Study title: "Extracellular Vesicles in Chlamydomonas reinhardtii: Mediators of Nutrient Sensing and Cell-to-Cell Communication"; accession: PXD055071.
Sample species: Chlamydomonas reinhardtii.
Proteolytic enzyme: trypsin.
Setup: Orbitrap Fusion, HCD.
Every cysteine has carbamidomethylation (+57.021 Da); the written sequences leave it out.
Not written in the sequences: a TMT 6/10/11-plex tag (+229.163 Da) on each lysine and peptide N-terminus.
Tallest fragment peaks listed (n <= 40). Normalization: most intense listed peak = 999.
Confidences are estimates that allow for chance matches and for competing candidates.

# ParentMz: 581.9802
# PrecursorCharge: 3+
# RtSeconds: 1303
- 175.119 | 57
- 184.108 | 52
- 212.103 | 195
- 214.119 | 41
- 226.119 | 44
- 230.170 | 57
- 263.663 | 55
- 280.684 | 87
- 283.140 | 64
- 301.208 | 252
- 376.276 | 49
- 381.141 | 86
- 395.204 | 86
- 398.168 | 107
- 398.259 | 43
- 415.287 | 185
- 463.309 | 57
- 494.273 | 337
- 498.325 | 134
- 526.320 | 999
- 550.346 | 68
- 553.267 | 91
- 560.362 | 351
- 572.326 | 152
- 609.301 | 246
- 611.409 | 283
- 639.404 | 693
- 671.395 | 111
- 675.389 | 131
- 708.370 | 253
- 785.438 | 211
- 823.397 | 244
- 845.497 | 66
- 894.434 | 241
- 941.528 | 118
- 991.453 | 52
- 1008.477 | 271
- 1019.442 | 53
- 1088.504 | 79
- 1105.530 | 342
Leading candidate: APQLPNADVDVGYR (prob. 99%)
Modified residues: only the fixed ones
Precursor error: +1.9 ppm
Share of listed intensity explained: 74%
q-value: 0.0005
Taxon: Chlamydomonas reinhardtii
Observed mass: 1742.919 Da
Residues whose order the peaks leave open: G12-Y13
Peak labels:
y(1) 175.119
int(PN-28) 184.108
int(PN) 212.103
int(PQ) 226.119
intact tag 230.170
int(PNA) 283.140
b(1) 301.208
y(3) 395.204
int(PNAD) 398.168
b(2) 398.259
y(4) 494.273
a(3) 498.325
b(3) 526.320
y(10)^2 553.267
y(5) 609.301
a(4) 611.409
b(4) 639.404
y(6) 708.370
y(7) 823.397
y(8) 894.434
y(9)-17 991.453
y(9) 1008.477
y(10)-17 1088.504
y(10) 1105.530